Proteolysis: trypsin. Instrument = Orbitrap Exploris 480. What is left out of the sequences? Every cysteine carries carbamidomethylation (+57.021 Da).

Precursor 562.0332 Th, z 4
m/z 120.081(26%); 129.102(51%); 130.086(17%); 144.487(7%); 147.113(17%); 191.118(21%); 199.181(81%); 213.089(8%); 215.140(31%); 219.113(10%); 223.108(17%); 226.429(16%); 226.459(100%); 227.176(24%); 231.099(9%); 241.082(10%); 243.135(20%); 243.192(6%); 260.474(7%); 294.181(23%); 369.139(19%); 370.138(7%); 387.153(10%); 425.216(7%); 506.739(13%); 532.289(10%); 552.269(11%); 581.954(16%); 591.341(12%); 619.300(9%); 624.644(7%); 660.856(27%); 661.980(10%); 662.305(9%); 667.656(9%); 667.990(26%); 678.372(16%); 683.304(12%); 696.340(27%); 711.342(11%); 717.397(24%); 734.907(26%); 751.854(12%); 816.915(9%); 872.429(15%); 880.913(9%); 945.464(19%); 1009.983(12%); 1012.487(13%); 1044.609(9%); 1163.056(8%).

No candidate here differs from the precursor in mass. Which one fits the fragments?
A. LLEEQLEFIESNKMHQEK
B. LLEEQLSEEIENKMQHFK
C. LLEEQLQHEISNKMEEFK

C fits best. Match counts for b and y ions: 6 for A, 7 for B and 13 for C.

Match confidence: 0.99
Fragment assignments: 120.08: F immonium; 129.10: y1-H2O; 130.09: y1-NH3; 147.11: y1; 199.18: a2; 215.14: internal LE-CO; 227.18: b2; 243.14: internal LE; 294.18: y2; 369.14: internal EEQ-H2O; 387.15: internal EEQ; 506.74: y8^2; 552.27: y4; 619.30: y10-NH3^2; 660.86: b11^2; 683.30: y5; 696.34: y11^2; 711.34: y17^3; 751.85: y12-NH3^2; 816.92: y13^2; 872.43: y14-NH3^2; 945.46: y15^2; 1009.98: y16^2; 1012.49: y8